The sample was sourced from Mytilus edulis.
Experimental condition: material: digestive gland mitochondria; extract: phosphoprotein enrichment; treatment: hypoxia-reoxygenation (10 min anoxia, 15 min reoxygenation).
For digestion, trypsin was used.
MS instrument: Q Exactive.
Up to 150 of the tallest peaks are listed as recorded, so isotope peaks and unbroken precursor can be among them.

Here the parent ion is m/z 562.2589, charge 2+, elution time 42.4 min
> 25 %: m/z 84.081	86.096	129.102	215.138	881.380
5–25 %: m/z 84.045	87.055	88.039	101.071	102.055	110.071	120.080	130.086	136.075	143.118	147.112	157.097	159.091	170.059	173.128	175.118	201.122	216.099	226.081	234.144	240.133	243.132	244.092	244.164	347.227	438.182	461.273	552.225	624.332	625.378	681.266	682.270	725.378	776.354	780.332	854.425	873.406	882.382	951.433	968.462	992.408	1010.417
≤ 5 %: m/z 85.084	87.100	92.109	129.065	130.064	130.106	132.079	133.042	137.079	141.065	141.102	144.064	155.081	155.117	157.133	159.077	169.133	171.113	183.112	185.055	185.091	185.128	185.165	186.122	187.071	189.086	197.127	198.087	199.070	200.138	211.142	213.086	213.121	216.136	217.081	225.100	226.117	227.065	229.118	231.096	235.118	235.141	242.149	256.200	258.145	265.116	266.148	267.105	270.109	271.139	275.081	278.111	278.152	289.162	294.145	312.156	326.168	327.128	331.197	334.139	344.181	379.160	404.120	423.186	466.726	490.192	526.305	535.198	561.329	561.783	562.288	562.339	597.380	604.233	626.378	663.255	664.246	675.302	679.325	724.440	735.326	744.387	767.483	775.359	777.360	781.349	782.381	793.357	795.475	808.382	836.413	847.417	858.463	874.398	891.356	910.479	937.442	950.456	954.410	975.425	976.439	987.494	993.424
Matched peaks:
  84.045 immonium E-H2O
  84.081 immonium K-NH3
  85.084 immonium K-NH3 13C
  86.096 immonium L/I
  87.055 immonium N
  87.100 immonium L/I 13C
  102.055 immonium E
  129.102 y1-H2O
  130.086 y1-NH3
  130.106 y1-H2O 13C
  133.042 immonium C(cam)
  147.112 y1
  215.138 a2
  243.132 b2
  278.152 y2
  326.168 b3-H2O
  344.181 b3
  404.120 internal-ENC(+57.02)
  438.182 y3
  535.198 y4-NH3
  552.225 y4
  663.255 y5-H2O
  664.246 y5-NH3
  681.266 y5
  682.270 y5 13C
  780.332 y6
  881.380 y7
  882.382 y7 13C
  992.408 y8-H2O
  1010.417 y8
Interpretation: LETVENC(+57.02)MK (firm, 99%)
Modified residues: carbamidomethylation on C7; Explained intensity: 53%; Backbone bonds with an ion: 8 of 8; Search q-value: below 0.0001